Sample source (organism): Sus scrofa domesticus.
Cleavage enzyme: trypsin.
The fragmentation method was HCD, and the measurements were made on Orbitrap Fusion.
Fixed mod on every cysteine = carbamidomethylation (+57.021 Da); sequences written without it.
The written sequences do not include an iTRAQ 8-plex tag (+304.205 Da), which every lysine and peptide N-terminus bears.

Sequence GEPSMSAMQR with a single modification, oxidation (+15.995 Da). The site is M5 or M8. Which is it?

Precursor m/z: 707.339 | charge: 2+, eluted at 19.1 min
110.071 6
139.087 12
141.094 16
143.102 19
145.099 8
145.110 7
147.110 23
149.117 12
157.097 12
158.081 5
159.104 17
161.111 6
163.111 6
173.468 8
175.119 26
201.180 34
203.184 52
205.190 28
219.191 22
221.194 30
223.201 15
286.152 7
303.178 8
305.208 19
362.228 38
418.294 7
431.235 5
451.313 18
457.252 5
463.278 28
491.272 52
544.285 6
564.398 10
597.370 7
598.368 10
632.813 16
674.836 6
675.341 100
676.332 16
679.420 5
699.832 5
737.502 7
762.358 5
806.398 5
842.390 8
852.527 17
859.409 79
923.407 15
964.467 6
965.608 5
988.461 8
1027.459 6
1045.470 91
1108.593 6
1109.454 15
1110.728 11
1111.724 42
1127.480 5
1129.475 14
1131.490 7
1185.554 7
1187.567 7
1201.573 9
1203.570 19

With the modification at M8, the peptide reads GEPSMSAM(+15.99)QR. The ions b5 at 806.398 and b7 at 964.467 fit M8 and not M5.

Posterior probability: 98%
Peaks accounted for: 675.34 -> precursor-CH4SO 2+, 859.41 -> y8-CH4SO, 491.27 -> b2, 362.23 -> b1, 463.28 -> a2, 175.12 -> y1, 923.41 -> y8, 303.18 -> y2, 286.15 -> y2-NH3, 964.47 -> b7, 544.29 -> y5-CH4SO, 762.36 -> y7-CH4SO, 457.25 -> y4-CH4SO, 806.40 -> b5